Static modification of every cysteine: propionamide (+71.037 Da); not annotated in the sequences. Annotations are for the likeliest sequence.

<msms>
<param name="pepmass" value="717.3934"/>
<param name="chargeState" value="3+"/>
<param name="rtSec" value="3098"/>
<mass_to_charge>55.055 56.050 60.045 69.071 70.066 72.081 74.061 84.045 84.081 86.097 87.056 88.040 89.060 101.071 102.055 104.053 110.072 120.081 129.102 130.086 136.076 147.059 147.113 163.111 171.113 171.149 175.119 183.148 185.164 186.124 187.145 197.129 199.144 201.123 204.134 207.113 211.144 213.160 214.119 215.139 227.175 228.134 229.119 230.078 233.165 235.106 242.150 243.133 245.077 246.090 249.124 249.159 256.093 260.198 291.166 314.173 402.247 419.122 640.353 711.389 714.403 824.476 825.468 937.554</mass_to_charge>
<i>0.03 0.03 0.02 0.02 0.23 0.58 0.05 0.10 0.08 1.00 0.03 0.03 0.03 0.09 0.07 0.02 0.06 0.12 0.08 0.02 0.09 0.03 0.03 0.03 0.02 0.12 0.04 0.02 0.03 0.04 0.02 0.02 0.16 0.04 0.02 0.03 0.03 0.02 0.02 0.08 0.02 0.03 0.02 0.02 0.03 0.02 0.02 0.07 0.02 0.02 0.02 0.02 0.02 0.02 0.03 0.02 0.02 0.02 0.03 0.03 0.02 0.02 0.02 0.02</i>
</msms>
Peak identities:
- 72.08: immonium V
- 74.06: immonium T
- 84.05: immonium E-H2O
- 86.10: immonium L/I
- 87.06: immonium N
- 88.04: immonium D
- 102.06: immonium E
- 110.07: immonium H
- 171.11: internal-LG
- 171.15: a2+
- 175.12: y1+
- 185.16: internal-VI-CO
- 199.14: b2+
- 213.16: internal-VI
- 215.14: internal-IE-CO
- 227.18: internal-II
- 228.13: internal-NL
- 243.13: internal-IE
- 245.08: internal-DE
- 246.09: internal-AC
- 314.17: internal-IEA
- 402.25: y3+
- 419.12: internal-CDE
- 640.35: y5+
- 711.39: y6+
- 824.48: y7+
- 937.55: y8+
Likeliest peptide: VVIEACDELGIILAHTNLR - high
Molecular formula: C94H160N26O29S
Theoretical neutral mass: 2149.1565 Da
Mass error: +0.9 ppm
Backbone bonds with an ion: 7 of 18
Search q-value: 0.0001
From protein: Bifunctional purine biosynthesis protein ATIC (ATIC, P31939)
Position in protein: 570-588
Precursor neutral mass: 2149.158 Da
Residues whose order the peaks leave open: I3-I11, H15-T16, N17-L18

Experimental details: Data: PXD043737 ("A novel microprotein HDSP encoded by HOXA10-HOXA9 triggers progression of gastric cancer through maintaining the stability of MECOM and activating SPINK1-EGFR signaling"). Organism(s): Homo sapiens. The digesting enzyme was trypsin. Fragmentation by HCD; spectra measured on Q Exactive HF.